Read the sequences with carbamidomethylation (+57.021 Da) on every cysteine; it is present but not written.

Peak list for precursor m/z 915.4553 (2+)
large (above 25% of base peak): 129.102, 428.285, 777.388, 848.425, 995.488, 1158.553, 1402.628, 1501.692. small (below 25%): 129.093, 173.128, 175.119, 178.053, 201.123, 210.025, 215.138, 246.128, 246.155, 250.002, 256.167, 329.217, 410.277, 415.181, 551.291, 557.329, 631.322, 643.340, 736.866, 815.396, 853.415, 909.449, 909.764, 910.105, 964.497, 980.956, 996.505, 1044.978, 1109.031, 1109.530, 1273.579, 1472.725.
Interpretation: SIKVEDYFAPETFQR - 99%
Modifications: none
Explained intensity: 55%
Protein match: ornithine decarboxylase (speC, Q9HVQ3)
Species: Pseudomonas aeruginosa
Order not shown by the fragments: S1-I2, P10-E11, T12-Q14
Fragment annotation: 173.128 (a2) | 175.119 (y1) | 201.123 (b2) | 329.217 (b3) | 410.277 (b4-H2O) | 428.285 (b4) | 551.291 (y4) | 557.329 (b5) | 777.388 (y6) | 815.396 (y13++) | 848.425 (y7) | 995.488 (y8) | 1158.553 (y9) | 1273.579 (y10) | 1402.628 (y11) | 1501.692 (y12)

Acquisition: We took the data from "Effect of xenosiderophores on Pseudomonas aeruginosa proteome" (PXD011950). The material is from Pseudomonas aeruginosa PAO1. Sample conditions: strain: PAO1; material: cell lysate; medium: iron-starvation medium. The digesting enzyme was trypsin. Acquisition instrument: Q Exactive.